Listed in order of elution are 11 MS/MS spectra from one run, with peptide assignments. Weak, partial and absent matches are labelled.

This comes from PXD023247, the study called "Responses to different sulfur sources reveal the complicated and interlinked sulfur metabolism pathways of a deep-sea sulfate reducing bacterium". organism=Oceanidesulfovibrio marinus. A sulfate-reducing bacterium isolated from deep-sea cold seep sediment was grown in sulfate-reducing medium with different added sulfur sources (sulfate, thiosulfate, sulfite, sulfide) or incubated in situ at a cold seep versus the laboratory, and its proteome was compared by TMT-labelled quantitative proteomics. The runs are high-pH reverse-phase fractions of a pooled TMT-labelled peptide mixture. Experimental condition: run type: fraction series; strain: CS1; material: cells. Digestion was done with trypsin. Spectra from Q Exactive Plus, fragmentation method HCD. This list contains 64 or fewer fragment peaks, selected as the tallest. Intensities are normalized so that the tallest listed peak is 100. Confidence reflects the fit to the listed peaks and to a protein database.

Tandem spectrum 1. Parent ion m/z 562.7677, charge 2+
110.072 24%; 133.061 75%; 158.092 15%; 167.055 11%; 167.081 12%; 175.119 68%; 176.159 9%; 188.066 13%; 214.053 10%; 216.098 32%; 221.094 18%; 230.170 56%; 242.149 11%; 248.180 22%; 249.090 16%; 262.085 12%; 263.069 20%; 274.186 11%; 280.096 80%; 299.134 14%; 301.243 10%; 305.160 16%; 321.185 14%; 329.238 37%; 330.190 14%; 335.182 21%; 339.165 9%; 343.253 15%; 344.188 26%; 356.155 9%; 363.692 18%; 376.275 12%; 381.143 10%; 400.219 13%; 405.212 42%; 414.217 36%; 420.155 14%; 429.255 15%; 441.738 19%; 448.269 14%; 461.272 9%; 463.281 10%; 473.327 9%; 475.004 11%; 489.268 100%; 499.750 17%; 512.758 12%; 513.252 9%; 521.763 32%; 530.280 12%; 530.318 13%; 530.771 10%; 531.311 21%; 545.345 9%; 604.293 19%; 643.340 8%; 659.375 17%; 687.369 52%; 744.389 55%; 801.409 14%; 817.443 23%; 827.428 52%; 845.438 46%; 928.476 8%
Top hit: [TMT6plex]-VC[Carbamidomethyl]PTGTM[Oxidation]N (0.99)
Precursor mass error: +0.3 ppm
Share of listed intensity explained: 49%
Neutral mass: 1123.521 Da
Specificity: one end was not made by the enzyme
Order not shown by the fragments: P3-T4
Fragment assignments: 133.061 = y1, 216.098 = y2-64, 230.170 = intact tag, 262.085 = y2-18, 263.069 = y2-17, 280.096 = y2, 301.243 = a1, 329.238 = b1, 381.143 = y3, 420.155 = y4-18, 461.272 = a2, 489.268 = b2, 530.771 = precursor-64^2, 659.375 = a4, 687.369 = b4, 744.389 = b5, 817.443 = a6, 827.428 = b6-18, 845.438 = b6, 928.476 = b7-64

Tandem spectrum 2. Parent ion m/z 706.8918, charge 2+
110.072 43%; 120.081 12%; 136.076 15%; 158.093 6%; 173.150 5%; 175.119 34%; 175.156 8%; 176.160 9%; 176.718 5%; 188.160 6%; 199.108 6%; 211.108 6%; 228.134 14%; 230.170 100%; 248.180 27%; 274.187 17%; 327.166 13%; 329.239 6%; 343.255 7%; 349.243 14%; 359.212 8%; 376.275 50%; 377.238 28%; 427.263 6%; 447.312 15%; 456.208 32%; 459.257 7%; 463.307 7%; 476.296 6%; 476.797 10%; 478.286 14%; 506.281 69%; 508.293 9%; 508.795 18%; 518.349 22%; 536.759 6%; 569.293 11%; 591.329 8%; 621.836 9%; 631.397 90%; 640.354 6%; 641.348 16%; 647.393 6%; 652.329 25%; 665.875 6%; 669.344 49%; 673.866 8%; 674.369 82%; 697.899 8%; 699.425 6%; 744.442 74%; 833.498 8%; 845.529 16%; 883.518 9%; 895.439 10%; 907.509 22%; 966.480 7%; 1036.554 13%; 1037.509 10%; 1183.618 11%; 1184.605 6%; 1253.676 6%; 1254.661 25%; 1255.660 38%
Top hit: [TMT6plex]-FQ[Deamidated]YPEAAK[TMT6plex] (0.90)
Precursor mass error: -4.4 ppm
Share of listed intensity explained: 44%
Neutral mass: 1411.769 Da
Order not shown by the fragments: none
Fragment assignments: 120.081 = imm F, 136.076 = imm Y, 230.170 = intact tag, 349.243 = a1, 376.275 = y1, 377.238 = b1, 447.312 = y2, 478.286 = a2, 506.281 = b2, 518.349 = y3, 641.348 = a3, 647.393 = y4, 669.344 = b3, 744.442 = y5, 895.439 = b5, 907.509 = y6, 966.480 = b6, 1036.554 = y7, 1037.509 = b7

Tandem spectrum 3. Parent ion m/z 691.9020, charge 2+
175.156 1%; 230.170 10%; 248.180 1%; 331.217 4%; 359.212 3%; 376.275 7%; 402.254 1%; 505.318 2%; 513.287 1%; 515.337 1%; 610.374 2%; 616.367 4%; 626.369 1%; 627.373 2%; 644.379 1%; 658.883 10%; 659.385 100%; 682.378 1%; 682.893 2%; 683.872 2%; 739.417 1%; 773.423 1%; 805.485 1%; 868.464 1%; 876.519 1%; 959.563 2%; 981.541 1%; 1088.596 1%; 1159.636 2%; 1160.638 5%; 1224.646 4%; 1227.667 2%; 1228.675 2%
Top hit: [TMT6plex]-TALQ[Deamidated]ESFK[TMT6plex] (0.90)
Precursor mass error: +2.6 ppm
Share of listed intensity explained: 20%
Neutral mass: 1381.789 Da
Order not shown by the fragments: S6-F7
Fragment assignments: 230.170 = intact tag, 331.217 = b1, 376.275 = y1, 402.254 = b2, 515.337 = b3, 610.374 = y3, 626.369 = b4-18, 644.379 = b4, 682.893 = precursor-18^2, 739.417 = y4, 773.423 = b5, 868.464 = y5, 981.541 = y6

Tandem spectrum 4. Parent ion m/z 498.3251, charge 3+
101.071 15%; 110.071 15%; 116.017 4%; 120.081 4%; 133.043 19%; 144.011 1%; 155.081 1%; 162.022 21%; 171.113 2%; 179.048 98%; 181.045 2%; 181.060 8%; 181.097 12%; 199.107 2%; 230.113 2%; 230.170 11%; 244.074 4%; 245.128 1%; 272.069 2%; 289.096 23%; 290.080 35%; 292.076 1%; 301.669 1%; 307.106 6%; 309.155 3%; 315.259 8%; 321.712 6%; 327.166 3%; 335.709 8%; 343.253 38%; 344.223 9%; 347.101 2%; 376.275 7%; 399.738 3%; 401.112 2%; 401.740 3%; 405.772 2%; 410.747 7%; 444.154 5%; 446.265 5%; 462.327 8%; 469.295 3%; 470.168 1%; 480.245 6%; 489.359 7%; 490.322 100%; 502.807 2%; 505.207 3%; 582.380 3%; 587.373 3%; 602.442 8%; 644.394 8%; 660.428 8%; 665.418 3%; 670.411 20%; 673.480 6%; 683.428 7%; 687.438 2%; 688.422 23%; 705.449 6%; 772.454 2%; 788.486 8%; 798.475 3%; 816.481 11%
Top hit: [TMT6plex]-PAAITHALLK[TMT6plex] (0.90)
Precursor mass error: -0.5 ppm
Share of listed intensity explained: 13%
Neutral mass: 1491.953 Da
Order not shown by the fragments: P1-A3
Fragment assignments: 110.071 = imm H, 230.170 = intact tag, 376.275 = y1, 401.740 = b6-18^2, 405.772 = y5^2, 410.747 = b6^2, 446.265 = b7^2, 469.295 = b3, 489.359 = y2, 502.807 = b8^2, 582.380 = b4, 602.442 = y3, 665.418 = b5-18, 673.480 = y4, 683.428 = b5

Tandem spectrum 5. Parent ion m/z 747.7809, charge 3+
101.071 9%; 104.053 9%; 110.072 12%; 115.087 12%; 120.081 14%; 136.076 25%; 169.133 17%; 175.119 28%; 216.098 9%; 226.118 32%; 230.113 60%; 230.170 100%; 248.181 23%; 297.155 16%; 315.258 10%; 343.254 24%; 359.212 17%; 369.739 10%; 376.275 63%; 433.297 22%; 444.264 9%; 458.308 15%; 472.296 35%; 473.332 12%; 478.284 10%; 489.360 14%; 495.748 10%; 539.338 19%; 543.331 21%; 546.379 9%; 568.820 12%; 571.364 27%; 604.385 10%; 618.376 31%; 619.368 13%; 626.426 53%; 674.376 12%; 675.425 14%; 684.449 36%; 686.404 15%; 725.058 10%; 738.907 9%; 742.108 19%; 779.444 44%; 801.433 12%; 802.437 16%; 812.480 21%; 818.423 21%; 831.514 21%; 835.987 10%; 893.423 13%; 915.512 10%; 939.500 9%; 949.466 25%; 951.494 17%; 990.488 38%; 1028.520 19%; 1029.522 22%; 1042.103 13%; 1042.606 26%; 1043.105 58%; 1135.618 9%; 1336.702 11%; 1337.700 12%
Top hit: [TMT6plex]-LEVIPIK[TMT6plex]PC[Carbamidomethyl]N[Deamidated]NQK[TMT6plex] (0.95)
Precursor mass error: +1.7 ppm
Share of listed intensity explained: 40%
Neutral mass: 2240.321 Da
Order not shown by the fragments: P5-I6, P8-N10, N11-Q12
Fragment assignments: 101.071 = imm Q, 230.170 = intact tag, 315.258 = a1, 343.254 = b1, 376.275 = y1, 472.296 = b2, 495.748 = y6^2, 571.364 = b3, 618.376 = y3, 626.426 = b7^2, 674.376 = y7^2, 684.449 = b4, 742.108 = precursor-17^3, 779.444 = y9^2, 812.480 = b10^2, 835.987 = y10^2, 990.488 = y6

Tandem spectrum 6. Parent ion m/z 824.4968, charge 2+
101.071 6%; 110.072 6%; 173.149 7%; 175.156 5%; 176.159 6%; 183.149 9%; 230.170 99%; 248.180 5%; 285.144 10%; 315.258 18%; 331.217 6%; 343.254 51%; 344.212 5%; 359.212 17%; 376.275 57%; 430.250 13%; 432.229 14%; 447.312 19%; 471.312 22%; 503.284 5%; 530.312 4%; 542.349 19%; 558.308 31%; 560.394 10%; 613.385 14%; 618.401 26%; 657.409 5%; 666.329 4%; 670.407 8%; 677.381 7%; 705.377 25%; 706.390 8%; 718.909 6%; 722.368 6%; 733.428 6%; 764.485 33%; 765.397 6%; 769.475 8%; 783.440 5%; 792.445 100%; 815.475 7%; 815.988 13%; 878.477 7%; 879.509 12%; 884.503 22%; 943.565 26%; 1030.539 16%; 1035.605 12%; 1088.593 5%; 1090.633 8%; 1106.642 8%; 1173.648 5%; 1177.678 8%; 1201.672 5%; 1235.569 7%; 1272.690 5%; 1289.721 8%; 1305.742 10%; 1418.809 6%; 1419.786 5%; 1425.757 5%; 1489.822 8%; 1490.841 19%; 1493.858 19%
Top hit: [TMT6plex]-IQAAGVDGFLAK[TMT6plex] (0.99)
Precursor mass error: +1.8 ppm
Share of listed intensity explained: 48%
Neutral mass: 1646.979 Da
Order not shown by the fragments: G8-F9
Fragment assignments: 101.071 = imm Q, 230.170 = intact tag, 315.258 = a1, 343.254 = b1, 376.275 = y1, 447.312 = y2, 471.312 = b2, 542.349 = b3, 560.394 = y3, 613.385 = b4, 670.407 = b5, 764.485 = y5, 769.475 = b6, 815.988 = precursor-17^2, 879.509 = y6, 884.503 = b7, 1035.605 = y8, 1088.593 = b9, 1106.642 = y9, 1177.678 = y10, 1201.672 = b10, 1305.742 = y11

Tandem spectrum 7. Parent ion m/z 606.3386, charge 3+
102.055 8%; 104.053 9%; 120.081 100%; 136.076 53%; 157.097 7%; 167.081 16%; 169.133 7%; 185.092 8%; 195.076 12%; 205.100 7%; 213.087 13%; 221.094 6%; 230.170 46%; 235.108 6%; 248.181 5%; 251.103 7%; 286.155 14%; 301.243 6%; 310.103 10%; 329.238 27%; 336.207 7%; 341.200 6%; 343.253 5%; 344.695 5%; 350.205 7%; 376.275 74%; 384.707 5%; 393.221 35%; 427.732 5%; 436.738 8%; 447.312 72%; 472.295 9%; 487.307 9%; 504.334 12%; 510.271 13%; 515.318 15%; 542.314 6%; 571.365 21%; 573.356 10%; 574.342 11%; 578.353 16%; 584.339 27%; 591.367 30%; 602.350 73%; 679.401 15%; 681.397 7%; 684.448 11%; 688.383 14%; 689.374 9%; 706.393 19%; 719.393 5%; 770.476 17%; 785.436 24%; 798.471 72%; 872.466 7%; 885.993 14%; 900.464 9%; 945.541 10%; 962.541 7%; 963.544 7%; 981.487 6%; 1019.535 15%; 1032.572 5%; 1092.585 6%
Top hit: unidentified
Neutral mass: 1815.994 Da

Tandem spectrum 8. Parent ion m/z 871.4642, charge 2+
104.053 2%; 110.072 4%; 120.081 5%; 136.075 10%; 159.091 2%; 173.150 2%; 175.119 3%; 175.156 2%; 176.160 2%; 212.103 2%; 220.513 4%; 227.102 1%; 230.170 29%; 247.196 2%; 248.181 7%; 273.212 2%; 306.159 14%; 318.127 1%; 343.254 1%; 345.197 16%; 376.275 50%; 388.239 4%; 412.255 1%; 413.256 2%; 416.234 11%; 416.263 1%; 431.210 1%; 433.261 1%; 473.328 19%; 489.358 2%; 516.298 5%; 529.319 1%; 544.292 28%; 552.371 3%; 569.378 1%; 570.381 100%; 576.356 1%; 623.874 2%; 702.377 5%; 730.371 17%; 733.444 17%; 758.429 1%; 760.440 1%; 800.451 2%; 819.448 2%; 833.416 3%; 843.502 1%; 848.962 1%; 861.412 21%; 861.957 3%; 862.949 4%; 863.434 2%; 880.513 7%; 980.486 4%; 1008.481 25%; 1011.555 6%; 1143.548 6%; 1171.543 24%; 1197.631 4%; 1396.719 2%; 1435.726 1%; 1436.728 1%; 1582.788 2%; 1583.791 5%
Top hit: [TMT6plex]-DAQWMFYPPK[TMT6plex] as its M+1 isotope (0.99)
Share of listed intensity explained: 84%
Neutral mass: 1740.914 Da (M+1 peak)
Order not shown by the fragments: none
Fragment assignments: 104.053 = imm M, 120.081 = imm F, 136.075 = imm Y, 159.091 = imm W, 230.170 = intact tag, 318.127 = int. WM, 345.197 = b1, 376.275 = y1, 388.239 = a2, 416.234 = b2, 473.328 = y2, 516.298 = a3, 544.292 = b3, 552.371 = y3-18, 570.381 = y3, 702.377 = a4, 730.371 = b4, 733.444 = y4, 833.416 = a5, 861.412 = b5, 861.957 = precursor-18^2, 880.513 = y5, 980.486 = a6, 1008.481 = b6, 1011.555 = y6, 1143.548 = a7, 1171.543 = b7, 1197.631 = y7, 1396.719 = y9

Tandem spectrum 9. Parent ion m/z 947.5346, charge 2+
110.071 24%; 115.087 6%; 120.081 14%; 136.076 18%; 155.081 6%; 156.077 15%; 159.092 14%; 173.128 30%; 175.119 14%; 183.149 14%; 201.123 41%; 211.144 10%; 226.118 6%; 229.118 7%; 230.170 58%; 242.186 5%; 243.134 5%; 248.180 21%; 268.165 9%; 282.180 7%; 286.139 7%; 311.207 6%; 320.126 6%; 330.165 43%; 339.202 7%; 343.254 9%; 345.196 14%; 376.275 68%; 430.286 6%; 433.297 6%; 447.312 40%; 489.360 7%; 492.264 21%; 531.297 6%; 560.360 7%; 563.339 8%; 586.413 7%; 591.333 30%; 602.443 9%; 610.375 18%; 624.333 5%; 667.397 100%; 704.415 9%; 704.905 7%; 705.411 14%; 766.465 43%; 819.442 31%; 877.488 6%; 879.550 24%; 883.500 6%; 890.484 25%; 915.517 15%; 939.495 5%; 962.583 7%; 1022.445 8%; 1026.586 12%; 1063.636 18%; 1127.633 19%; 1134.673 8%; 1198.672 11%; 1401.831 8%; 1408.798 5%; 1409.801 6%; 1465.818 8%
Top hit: SIEVGPLATM[Oxidation]LVGYAK[TMT6plex] (0.99)
Precursor mass error: +3.3 ppm
Share of listed intensity explained: 64%
Neutral mass: 1893.055 Da
Order not shown by the fragments: S1-I2, P6-L7
Fragment assignments: 136.076 = imm Y, 155.081 = int. GP, 173.128 = a2, 183.149 = int. PL-28, 201.123 = b2, 211.144 = int. PL, 229.118 = int. EV, 230.170 = intact tag, 243.134 = int. IE, 268.165 = int. GPL, 282.180 = int. PLA, 286.139 = int. EVG, 320.126 = int. ATM[Oxidation], 330.165 = b3, 339.202 = int. GPLA, 376.275 = y1, 430.286 = y2-17, 447.312 = y2, 610.375 = y3, 667.397 = y4, 704.905 = y11^2, 766.465 = y5, 879.550 = y6, 962.583 = y7-64, 1026.586 = y7, 1063.636 = y8-64, 1127.633 = y8, 1134.673 = y9-64, 1198.672 = y9, 1401.831 = y12-64, 1408.798 = y11, 1409.801 = y11 isotope, 1465.818 = y12

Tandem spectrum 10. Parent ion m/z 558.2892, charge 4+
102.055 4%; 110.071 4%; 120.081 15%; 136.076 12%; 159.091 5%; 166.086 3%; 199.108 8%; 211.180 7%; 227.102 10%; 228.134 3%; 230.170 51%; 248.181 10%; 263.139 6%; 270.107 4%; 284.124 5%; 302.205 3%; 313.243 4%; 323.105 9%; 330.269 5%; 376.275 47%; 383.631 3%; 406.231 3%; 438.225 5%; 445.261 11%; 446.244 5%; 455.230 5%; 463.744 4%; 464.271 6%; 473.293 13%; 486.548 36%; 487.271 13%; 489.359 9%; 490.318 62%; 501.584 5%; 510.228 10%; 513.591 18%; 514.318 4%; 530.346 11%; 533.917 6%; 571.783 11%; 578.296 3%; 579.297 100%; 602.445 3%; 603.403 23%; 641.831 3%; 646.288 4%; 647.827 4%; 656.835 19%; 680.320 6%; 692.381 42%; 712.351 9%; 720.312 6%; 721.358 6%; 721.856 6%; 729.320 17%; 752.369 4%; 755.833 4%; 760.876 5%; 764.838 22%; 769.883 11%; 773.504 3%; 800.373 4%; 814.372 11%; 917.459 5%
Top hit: [TMT6plex]-SFDLPEGLSEDAVLNK[TMT6plex] and a calcium ion in place of two protons (+37.947 Da), position not fixed by the fragments (0.90)
Neutral mass: 2229.128 Da
Fragment assignments: 102.055 = imm E, 120.081 = imm F, 199.108 = int. PE-28, 227.102 = int. PE, 228.134 = int. LN, 230.170 = intact tag, 284.124 = int. PEG, 302.205 = y3^2, 376.275 = y1, 455.230 = y6-17^2, 463.744 = y6^2, 464.271 = b2, 473.293 = y2-17, 490.318 = y2, 571.783 = y8^2, 579.297 = b3, 603.403 = y3, 647.827 = y10-18^2, 656.835 = y10^2, 692.381 = b4, 712.351 = y11-18^2, 721.358 = y11^2, 721.856 = y11^2 isotope, 760.876 = y12-18^2, 769.883 = y12^2, 773.504 = y5

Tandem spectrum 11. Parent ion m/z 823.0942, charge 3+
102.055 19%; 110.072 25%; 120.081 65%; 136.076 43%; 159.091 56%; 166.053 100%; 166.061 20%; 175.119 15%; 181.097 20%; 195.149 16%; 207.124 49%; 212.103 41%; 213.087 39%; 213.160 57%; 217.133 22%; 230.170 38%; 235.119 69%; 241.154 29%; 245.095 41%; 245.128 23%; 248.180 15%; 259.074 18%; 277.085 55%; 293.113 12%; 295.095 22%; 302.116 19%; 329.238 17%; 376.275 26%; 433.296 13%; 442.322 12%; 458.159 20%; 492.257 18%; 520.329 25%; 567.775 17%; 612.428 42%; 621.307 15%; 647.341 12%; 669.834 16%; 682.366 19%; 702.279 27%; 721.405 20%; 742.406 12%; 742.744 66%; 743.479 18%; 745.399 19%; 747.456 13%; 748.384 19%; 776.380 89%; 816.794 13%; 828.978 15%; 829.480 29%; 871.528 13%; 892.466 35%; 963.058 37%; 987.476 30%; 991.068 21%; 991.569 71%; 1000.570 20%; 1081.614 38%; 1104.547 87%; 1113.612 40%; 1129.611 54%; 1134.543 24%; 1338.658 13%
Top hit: [TMT6plex]-VLGIMQEEPHPDFPGVST[Dehydrated]FR (0.45); [TMT6plex]-VLGIMQEEPHPDFPGVS[Dehydrated]TFR (0.40)
Neutral mass: 2466.261 Da
Fragment assignments (top candidate): 102.055 = imm E, 110.072 = imm H, 120.081 = imm F, 175.119 = y1, 230.170 = intact tag, 329.238 = b1, 442.322 = b2, 492.257 = y4, 612.428 = b4, 621.307 = y11^2, 669.834 = y12^2, 682.366 = b10^2, 745.399 = y7, 871.528 = b6, 892.466 = y8, 1000.570 = b7, 1104.547 = y10, 1129.611 = b8, 1338.658 = y12